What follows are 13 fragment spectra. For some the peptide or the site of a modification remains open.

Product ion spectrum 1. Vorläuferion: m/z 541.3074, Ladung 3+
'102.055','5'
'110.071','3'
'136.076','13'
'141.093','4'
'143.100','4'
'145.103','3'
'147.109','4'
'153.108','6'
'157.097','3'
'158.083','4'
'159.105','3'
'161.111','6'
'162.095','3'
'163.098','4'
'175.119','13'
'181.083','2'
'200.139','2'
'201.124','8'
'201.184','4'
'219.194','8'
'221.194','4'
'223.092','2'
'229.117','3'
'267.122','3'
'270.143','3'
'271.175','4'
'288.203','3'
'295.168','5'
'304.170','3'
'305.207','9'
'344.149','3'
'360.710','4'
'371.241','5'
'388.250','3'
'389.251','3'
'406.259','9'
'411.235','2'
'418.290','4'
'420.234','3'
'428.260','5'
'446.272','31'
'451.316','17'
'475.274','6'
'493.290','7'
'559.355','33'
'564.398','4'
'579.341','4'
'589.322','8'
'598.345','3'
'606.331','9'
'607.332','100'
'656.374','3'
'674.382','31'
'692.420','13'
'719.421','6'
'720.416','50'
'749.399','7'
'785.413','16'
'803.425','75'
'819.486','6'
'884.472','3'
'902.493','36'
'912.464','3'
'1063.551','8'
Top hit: [iTRAQ8plex]-TSNIVQ[Deamidated]DLGTLR
Certainty: very strong, 99%
Monoisotopic mass: 1620.8990 Da
Precursor error: +0.9 ppm
Bond coverage: 11 of 11
Taxon: Phaeodactylum tricornutum
Fragment matches: 607.332 b3 | 803.425 y7 | 720.416 b4 | 902.493 y8 | 559.355 y5 | 446.272 y4 | 674.382 y6 | 785.413 y7-H2O | 175.119 y1 | 692.420 a4 | 406.259 b1 | 1063.551 b7 | 589.322 b3-H2O | 201.124 internal VQ[Deamidated]-CO | 493.290 b2 | 819.486 b5 | 371.241 y3-H2O | 428.260 y4-H2O | 579.341 a3 | 271.175 y2-NH3 | 229.117 internal VQ[Deamidated] | 884.472 y8-H2O | 389.251 y3 | 288.203 y2 | 656.374 y6-H2O

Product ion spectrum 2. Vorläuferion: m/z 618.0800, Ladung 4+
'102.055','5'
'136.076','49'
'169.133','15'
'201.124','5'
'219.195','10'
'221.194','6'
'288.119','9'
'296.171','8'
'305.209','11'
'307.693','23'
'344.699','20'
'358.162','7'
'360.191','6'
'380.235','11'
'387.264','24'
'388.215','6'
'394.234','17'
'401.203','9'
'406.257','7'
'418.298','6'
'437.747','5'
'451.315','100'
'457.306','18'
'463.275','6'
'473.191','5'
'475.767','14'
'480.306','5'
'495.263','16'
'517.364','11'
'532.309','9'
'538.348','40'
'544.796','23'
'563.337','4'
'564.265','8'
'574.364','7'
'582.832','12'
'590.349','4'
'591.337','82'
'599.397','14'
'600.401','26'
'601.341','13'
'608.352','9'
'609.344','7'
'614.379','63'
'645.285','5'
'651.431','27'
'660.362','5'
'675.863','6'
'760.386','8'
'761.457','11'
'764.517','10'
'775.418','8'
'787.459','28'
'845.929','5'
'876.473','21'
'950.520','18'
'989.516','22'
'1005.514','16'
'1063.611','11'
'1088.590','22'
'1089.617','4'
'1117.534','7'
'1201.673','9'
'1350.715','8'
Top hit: [iTRAQ8plex]-TGQPVYLTADIEDFYK[iTRAQ8plex] via the M+1 peak
Certainty: very strong, 99%
Monoisotopic mass: 2467.3096 Da
Bond coverage: 11 of 15
Taxon: Phaeodactylum tricornutum
Fragment matches: 451.315 y1 | 591.337 b3 | 614.379 y2 | 136.076 immonium Y | 787.459 b5 | 307.693 y2²⁺ | 876.473 y4 | 950.520 b6 | 1005.514 y5 | 1063.611 b7 | 305.209 whole tag | 288.119 internal TAD | 401.203 internal LTAD | 1350.715 b10 | 406.257 b1 | 358.162 internal DIE | 463.275 b2 | 360.191 internal PVY | 102.055 immonium E | 563.337 a3

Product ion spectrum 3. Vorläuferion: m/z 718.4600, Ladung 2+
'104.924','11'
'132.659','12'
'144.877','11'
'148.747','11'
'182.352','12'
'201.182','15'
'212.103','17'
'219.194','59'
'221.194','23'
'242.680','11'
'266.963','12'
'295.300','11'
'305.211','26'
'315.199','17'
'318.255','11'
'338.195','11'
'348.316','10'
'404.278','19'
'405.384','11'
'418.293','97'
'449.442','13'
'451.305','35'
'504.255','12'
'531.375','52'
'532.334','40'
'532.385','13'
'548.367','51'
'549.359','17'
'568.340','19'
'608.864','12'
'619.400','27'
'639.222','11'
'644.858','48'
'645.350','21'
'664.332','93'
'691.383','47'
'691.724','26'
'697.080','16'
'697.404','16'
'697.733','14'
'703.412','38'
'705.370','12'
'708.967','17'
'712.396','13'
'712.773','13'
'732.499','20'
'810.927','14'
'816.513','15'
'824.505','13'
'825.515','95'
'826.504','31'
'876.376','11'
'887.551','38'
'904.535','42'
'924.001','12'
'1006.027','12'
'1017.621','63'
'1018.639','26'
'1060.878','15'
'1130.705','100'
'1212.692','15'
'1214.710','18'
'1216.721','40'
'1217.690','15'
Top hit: [iTRAQ8plex]-LIGDIAPK[iTRAQ8plex] via the M+1 peak
Certainty: very strong, 98%
Monoisotopic mass: 1433.9067 Da
Bond coverage: 5 of 7
Taxon: Phaeodactylum tricornutum
Fragment matches: 418.293 b1 | 1017.621 y7 | 531.375 b2 | 548.367 y2 | 904.535 y6 | 703.412 b4 | 887.551 b6 | 619.400 y3 | 305.211 whole tag | 732.499 y4 | 708.967 precursor-H2O²⁺ | 816.513 b5

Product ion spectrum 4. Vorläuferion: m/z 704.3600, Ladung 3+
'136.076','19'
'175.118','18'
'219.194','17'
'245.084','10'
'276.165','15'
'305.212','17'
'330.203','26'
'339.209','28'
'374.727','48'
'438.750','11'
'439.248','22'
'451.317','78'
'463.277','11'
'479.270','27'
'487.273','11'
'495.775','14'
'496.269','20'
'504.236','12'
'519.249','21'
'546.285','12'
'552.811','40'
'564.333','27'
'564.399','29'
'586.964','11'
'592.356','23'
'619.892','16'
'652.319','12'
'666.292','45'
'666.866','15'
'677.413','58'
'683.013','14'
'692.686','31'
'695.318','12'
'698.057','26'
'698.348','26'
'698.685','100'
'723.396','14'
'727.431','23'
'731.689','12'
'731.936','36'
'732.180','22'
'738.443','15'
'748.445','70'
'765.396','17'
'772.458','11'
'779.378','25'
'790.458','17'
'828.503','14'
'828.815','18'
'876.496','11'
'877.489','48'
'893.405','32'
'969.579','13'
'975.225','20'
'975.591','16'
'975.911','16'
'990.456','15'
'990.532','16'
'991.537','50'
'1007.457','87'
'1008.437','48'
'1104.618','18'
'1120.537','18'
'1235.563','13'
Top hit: [iTRAQ8plex]-SATLAQ[Deamidated]NLNNLM[Oxidation]NETR
Certainty: moderate, 75%
Close rivals: [iTRAQ8plex]-SATLAQN[Deamidated]LNNLM[Oxidation]NETR - very weak, 20%
Taxon: Phaeodactylum tricornutum
Fragment matches for the first candidate: 698.685 precursor-NH3³⁺ | 1007.457 y8 | 748.445 b5 | 677.413 b4 | 991.537 b7 | 877.489 b6 | 666.292 y5 | 893.405 y7 | 564.333 b3 | 698.348 precursor-H2O³⁺ | 779.378 y6 | 519.249 y4 | 1120.537 y9 | 175.118 y1 | 1104.618 b8 | 305.212 whole tag | 276.165 y2 | 504.236 y8²⁺ | 463.277 b2

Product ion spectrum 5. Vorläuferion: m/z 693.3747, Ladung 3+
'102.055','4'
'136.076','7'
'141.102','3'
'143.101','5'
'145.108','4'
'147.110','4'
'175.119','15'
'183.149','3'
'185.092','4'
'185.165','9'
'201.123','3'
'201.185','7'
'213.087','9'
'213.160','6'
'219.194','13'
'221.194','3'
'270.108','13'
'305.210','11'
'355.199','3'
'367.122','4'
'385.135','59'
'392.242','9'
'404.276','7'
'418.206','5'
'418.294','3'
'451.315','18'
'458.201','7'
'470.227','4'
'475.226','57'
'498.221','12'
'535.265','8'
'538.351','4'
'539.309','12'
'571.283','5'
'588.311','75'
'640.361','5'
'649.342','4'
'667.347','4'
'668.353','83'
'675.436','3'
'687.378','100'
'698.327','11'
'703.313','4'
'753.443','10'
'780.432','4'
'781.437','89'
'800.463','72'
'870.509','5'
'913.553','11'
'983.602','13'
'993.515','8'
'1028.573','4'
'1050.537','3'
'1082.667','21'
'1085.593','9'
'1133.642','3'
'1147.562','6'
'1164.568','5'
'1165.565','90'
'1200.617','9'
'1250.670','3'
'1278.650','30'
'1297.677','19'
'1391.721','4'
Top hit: [iTRAQ8plex]-SFELPDGN[Deamidated]IIVIGNER
Certainty: very strong, 99%
Monoisotopic mass: 2077.0998 Da
Precursor error: +1.2 ppm
Bond coverage: 14 of 15
Fragment matches: 687.378 y6 | 1165.565 b8 | 781.437 b4 | 668.353 b3 | 588.311 y5 | 800.463 y7 | 385.135 internal PDGN[Deamidated] | 475.226 y4 | 1278.650 b9 | 1297.677 y12 | 175.119 y1 | 270.108 internal PDG | 539.309 b2 | 498.221 internal PDGN[Deamidated]I | 913.553 y8 | 305.210 whole tag | 753.443 a4 | 1085.593 y10 | 185.165 internal IV-CO | 1200.617 y11 | 392.242 b1 | 213.087 internal PD | 993.515 b6 | 458.201 y4-NH3 | 213.160 internal IV | 1147.562 b8-H2O | 640.361 a3 | 571.283 y5-NH3 | 418.206 y3 | 185.092 internal PD-CO | 1391.721 b10 | 1028.573 y9 | 649.342 y12²⁺ | 102.055 immonium E | 1050.537 b7

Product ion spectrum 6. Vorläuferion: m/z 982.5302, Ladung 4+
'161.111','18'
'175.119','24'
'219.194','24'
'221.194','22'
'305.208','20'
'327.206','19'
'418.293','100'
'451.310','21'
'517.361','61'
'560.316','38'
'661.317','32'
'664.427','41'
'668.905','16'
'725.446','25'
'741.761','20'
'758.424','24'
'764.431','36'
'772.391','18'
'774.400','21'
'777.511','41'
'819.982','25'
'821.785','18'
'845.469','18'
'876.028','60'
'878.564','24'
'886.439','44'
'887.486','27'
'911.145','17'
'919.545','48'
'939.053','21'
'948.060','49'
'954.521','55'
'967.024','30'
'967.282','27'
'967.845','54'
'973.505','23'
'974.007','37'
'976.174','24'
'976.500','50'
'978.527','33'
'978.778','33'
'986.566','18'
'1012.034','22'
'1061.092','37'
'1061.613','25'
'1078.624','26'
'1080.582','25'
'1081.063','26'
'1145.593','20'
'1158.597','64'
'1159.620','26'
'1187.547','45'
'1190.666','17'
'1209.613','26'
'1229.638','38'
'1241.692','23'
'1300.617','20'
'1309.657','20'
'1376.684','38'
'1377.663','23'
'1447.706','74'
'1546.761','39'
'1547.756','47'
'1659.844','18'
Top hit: [iTRAQ8plex]-LGK[iTRAQ8plex]SEGGVISPLSGPETSATAM[Oxidation]AGDVLIEELDR via the M+3 peak
Certainty: strong, 85%
Monoisotopic mass: 3923.0659 Da
Bond coverage: 12 of 32
Taxon: Phaeodactylum tricornutum
Fragment matches: 418.293 b1 | 1447.706 y13 | 1158.597 y10 | 1229.638 y11 | 1376.684 y12 | 661.317 y5 | 887.486 y7 | 725.446 b9²⁺ | 175.119 y1 | 774.400 y6 | 986.566 y8 | 668.905 b8²⁺

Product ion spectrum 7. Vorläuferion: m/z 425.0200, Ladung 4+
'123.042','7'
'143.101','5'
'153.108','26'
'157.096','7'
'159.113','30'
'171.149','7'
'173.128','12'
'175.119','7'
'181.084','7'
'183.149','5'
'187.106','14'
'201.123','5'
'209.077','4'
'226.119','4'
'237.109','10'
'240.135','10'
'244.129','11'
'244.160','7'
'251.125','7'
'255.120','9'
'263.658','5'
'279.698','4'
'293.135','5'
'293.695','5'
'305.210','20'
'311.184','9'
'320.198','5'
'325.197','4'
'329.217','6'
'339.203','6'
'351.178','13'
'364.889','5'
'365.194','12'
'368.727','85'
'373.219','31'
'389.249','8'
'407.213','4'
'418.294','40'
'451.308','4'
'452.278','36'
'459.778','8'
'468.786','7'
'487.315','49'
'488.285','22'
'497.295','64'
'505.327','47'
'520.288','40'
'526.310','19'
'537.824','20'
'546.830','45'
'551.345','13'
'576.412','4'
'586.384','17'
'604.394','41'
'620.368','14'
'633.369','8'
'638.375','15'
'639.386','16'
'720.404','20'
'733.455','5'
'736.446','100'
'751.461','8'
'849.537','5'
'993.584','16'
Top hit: [iTRAQ8plex]-ISVVGSLPLHLTR via the M+1 peak
Certainty: very strong, 99%
Monoisotopic mass: 1695.0350 Da
Bond coverage: 11 of 12
Taxon: Phaeodactylum tricornutum
Fragment matches: 736.446 y6 | 368.727 y6²⁺ | 497.295 y9²⁺ | 487.315 b2-H2O | 505.327 b2 | 546.830 y10²⁺ | 604.394 b3 | 418.294 b1 | 159.113 internal SV-CO | 488.285 y9-H2O²⁺ | 305.210 whole tag | 537.824 y10-H2O²⁺ | 526.310 y4 | 586.384 b3-H2O | 993.584 y9 | 187.106 internal SV | 173.128 internal SL-CO | 244.129 internal VGS | 459.778 y8-H2O²⁺ | 389.249 y3 | 157.096 internal VG | 468.786 y8²⁺ | 175.119 y1 | 849.537 y7 | 263.658 y4²⁺ | 320.198 y5²⁺ | 201.123 internal SL | 364.889 y10³⁺ | 226.119 internal VGS-H2O

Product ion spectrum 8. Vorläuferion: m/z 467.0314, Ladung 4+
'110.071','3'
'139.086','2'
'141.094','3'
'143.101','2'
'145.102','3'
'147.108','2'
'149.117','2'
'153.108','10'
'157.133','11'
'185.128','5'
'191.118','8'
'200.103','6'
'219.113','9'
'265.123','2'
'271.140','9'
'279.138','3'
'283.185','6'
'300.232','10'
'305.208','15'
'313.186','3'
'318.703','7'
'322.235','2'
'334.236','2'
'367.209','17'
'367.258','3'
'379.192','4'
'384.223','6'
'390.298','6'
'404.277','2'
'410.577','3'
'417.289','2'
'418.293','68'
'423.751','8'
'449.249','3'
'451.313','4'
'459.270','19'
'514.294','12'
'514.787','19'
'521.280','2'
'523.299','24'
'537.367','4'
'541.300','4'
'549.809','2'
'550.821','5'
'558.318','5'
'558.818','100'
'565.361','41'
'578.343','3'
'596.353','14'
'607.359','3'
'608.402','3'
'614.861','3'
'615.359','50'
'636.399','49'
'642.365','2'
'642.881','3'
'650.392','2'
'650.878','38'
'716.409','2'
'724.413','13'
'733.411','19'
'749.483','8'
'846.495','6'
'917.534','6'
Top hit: not identified

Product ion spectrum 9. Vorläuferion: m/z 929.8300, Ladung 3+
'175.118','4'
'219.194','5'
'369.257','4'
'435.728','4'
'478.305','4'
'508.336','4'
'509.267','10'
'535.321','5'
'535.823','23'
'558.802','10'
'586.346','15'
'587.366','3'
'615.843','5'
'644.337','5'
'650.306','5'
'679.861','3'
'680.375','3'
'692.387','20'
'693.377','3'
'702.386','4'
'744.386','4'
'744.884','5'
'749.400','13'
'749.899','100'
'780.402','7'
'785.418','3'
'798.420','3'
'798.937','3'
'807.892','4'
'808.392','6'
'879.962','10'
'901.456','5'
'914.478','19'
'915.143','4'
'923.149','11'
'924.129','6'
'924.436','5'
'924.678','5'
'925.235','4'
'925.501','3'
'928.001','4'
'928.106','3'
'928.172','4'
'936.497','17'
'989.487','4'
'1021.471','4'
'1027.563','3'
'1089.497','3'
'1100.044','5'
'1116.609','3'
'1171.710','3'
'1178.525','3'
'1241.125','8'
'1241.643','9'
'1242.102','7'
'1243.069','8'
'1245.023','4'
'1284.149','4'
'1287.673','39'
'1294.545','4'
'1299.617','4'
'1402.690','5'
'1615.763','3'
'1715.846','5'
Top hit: [iTRAQ8plex]-K[iTRAQ8plex]AFDTPDDPYLPDDILWR via the M+2 peak
Certainty: very strong, 99%
Monoisotopic mass: 2784.4584 Da
Bond coverage: 12 of 17
Taxon: Phaeodactylum tricornutum
Fragment matches: 749.899 b8²⁺ | 1287.673 y10 | 535.823 b4²⁺ | 692.387 b7²⁺ | 914.478 y7 | 936.497 b11²⁺ | 586.346 b5²⁺ | 923.149 precursor-H2O³⁺ | 879.962 b10²⁺ | 808.392 y13²⁺ isotope | 1100.044 b14²⁺ | 1402.690 y11 | 644.337 y10²⁺ | 1715.846 y14 | 478.305 b3²⁺ | 807.892 y13²⁺ | 928.001 b11-NH3²⁺ | 369.257 b1²⁺ | 702.386 y5 | 175.118 y1 | 587.366 y4 | 1171.710 b5 | 1027.563 y8 | 798.420 b9²⁺

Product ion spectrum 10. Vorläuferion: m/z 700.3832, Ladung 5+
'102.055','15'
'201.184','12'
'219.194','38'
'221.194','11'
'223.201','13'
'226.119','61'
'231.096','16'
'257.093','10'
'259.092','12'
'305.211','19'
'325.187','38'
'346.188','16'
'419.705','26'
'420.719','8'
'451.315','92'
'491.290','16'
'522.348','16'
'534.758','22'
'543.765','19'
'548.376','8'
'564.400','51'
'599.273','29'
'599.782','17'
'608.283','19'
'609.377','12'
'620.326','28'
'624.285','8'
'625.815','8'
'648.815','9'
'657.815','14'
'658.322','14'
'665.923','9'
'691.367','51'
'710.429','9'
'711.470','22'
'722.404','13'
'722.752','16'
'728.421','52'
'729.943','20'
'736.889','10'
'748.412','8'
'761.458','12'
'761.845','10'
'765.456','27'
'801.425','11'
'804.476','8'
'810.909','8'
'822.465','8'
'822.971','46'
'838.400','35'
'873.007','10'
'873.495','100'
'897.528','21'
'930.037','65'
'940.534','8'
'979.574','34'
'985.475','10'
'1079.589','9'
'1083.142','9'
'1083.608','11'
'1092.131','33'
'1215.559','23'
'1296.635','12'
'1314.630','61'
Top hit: [iTRAQ8plex]-WEAM[Oxidation]FTEVPQVLTDAEK[iTRAQ8plex]DAFLK[iTRAQ8plex] via the M+1 peak
Certainty: very strong, 99%
Monoisotopic mass: 3495.8728 Da
Bond coverage: 17 of 21
Taxon: Phaeodactylum tricornutum
Fragment matches: 873.495 y10²⁺ | 451.315 y1 | 930.037 y11²⁺ | 1314.630 b8 | 226.119 internal PQ | 728.421 y14³⁺ | 564.400 y2 | 691.367 b3 | 822.971 y9²⁺ | 325.187 internal VPQ | 838.400 b4 | 979.574 y12²⁺ | 1092.131 y14²⁺ | 620.326 b2 | 765.456 y8²⁺ | 1215.559 b7 | 711.470 y3 | 897.528 y5 | 729.943 y7²⁺ | 305.211 whole tag | 231.096 internal TE | 491.290 b1 | 102.055 immonium E | 1296.635 b8-H2O | 1083.608 y14-NH3²⁺ | 985.475 b5 | 748.412 internal DAEK[iTRAQ8plex]

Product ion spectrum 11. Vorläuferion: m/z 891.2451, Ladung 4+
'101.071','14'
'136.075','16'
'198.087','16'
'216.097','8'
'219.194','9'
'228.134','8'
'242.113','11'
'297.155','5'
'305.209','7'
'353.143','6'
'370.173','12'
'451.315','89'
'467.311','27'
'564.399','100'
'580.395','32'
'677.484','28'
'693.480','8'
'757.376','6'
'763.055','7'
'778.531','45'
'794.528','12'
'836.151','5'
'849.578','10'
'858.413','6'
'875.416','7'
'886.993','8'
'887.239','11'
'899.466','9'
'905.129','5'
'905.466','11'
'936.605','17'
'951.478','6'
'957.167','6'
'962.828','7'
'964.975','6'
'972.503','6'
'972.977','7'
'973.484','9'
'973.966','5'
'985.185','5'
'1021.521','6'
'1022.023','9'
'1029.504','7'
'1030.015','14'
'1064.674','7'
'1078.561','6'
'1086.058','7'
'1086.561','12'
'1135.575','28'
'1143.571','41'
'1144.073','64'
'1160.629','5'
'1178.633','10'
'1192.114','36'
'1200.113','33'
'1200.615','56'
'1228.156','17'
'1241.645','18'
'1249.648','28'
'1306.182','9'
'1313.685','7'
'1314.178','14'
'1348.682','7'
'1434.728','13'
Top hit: [iTRAQ8plex]-M[Oxidation]FPYIYSEVNNIH[Oxidation]ILDLVQSATLLK[iTRAQ8plex]
Certainty: weak, 60%
Fragment matches: 564.399 y2 | 451.315 y1 | 1144.073 b16²⁺ isotope | 1200.615 b17²⁺ isotope | 778.531 y4 | 1143.571 b16²⁺ | 1200.113 b17²⁺ | 1135.575 b6 | 677.484 y3 | 1249.648 b18²⁺ | 936.605 y6 | 136.075 immonium Y | 198.087 internal QS-H2O | 101.071 immonium Q | 1314.178 b19²⁺ isotope | 1434.728 b22-NH3²⁺ | 1086.561 b15²⁺ isotope | 887.239 precursor-NH3⁴⁺ isotope | 849.578 y5 | 973.484 b13²⁺ isotope | 886.993 precursor-NH3⁴⁺ | 216.097 internal QS | 228.134 internal NI | 1313.685 b19²⁺ | 1348.682 b20-NH3²⁺ | 1029.504 b14²⁺ | 305.209 whole tag | 972.977 b13²⁺ | 1086.058 b15²⁺ | 1064.674 y7 | 972.503 b5

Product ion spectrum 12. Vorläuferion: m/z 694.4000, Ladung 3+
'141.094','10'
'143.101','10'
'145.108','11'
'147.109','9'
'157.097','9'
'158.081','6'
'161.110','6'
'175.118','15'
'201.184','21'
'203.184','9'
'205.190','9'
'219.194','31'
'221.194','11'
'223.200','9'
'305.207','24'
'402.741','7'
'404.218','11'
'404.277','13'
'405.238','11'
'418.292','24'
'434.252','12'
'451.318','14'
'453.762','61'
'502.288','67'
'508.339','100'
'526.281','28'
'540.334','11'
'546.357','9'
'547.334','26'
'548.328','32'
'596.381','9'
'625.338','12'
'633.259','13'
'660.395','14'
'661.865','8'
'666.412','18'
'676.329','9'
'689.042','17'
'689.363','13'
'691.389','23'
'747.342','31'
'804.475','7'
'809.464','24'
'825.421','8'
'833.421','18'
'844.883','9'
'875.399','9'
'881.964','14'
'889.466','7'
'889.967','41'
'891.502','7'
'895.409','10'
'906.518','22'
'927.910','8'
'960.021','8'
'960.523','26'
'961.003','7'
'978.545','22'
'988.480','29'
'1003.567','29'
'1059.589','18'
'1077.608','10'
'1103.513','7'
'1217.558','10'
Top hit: [iTRAQ8plex]-VTADLSSVPPPSSSK[iTRAQ8plex] via the M+1 peak
Certainty: very strong, 99%
Monoisotopic mass: 2079.1673 Da
Bond coverage: 9 of 14
Taxon: Phaeodactylum tricornutum
Fragment matches: 502.288 y7²⁺ | 453.762 y6²⁺ | 1003.567 y7 | 960.523 b7-H2O | 809.464 y5 | 691.389 b4 | 978.545 b7 | 906.518 y6 | 1059.589 b8-H2O | 451.318 y1 | 404.277 b1 | 405.238 y5²⁺ | 1077.608 b8 | 804.475 b5 | 891.502 b6

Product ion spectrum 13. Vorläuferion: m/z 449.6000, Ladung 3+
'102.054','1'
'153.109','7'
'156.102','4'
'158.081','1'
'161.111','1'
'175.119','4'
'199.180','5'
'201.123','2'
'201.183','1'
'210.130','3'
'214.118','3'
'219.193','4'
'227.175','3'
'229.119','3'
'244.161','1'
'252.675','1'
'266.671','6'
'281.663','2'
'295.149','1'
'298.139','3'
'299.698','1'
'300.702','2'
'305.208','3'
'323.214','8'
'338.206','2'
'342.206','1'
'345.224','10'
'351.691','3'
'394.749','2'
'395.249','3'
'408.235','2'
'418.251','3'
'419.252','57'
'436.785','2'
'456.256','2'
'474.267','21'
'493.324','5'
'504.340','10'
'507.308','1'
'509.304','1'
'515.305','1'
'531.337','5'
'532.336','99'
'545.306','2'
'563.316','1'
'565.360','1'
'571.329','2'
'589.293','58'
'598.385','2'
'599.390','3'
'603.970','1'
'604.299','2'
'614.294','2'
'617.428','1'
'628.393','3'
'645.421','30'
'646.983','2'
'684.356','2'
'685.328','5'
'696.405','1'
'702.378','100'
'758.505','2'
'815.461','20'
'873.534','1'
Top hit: [iTRAQ8plex]-NILLN[Deamidated]EGIR
Certainty: very strong, 99%
Monoisotopic mass: 1345.7872 Da
Precursor error: -6.7 ppm
Bond coverage: 7 of 8
Taxon: Phaeodactylum tricornutum
Fragment matches: 702.378 y6 | 532.336 b2 | 589.293 y5 | 419.252 b1 | 645.421 b3 | 474.267 y4 | 815.461 y7 | 345.224 y3 | 504.340 a2 | 199.180 internal IL-CO | 175.119 y1 | 229.119 internal LN[Deamidated] | 227.175 internal IL | 351.691 y6²⁺ | 628.393 b3-NH3 | 408.235 y7²⁺ | 456.256 y4-H2O | 758.505 b4 | 201.123 internal LN[Deamidated]-CO | 102.054 immonium E | 295.149 y5²⁺ | 515.305 b2-NH3 | 617.428 a3 | 873.534 b5

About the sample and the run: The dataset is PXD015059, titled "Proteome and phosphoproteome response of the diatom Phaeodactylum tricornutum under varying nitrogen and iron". Species: Phaeodactylum tricornutum. Digestion of the proteins employed trypsin. The instrument in this experiment was LTQ Orbitrap Velos.